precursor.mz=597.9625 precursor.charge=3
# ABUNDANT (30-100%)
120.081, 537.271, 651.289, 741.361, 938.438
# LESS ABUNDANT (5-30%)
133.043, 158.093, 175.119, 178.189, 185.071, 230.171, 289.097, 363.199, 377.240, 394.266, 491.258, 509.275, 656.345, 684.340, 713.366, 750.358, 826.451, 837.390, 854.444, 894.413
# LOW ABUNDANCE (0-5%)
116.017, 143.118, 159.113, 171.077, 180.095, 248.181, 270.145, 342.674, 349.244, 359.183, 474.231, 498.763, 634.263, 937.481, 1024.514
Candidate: (tmt)-FC(cam)FGITSVC(cam)QSTR
Confidence: 0.99
Other candidates: n/a
PTMs: a TMT 6/10/11-plex tag on the N-terminus, carbamidomethylation on C2 and carbamidomethylation on C9 | Calculated mass: 1790.8647 Da | Precursor mass error: +0.6 ppm | Explained intensity: 86% | Cleavages seen: 11 of 12 | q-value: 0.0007 | Protein: Basement membrane-specific heparan sulfate proteoglycan core protein (HSPG2, P98160) | Cleavage: one end was not made by the enzyme | Order not fixed by the main ion series: S11-T12
Annotated peaks:
Imm-F 120.081
Imm-C(cam) 133.043
y1-NH3 158.093
y1 175.119
tag ion 230.171
int C(cam)Q 289.097
a1 349.244
y3 363.199
b1 377.240
y4-NH3 474.231
y4 491.258
a2 509.275
b2 537.271
y5-NH3 634.263
y5 651.289
a3 656.345
b3 684.340
a4 713.366
b4 741.361
y6 750.358
a5 826.451
y7 837.390
b5 854.444
b6-H2O 937.481
y8 938.438
b7-H2O 1024.514

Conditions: Sampled organism(s): Homo sapiens. Proteolysis: trypsin. Acquired on Q Exactive with HCD.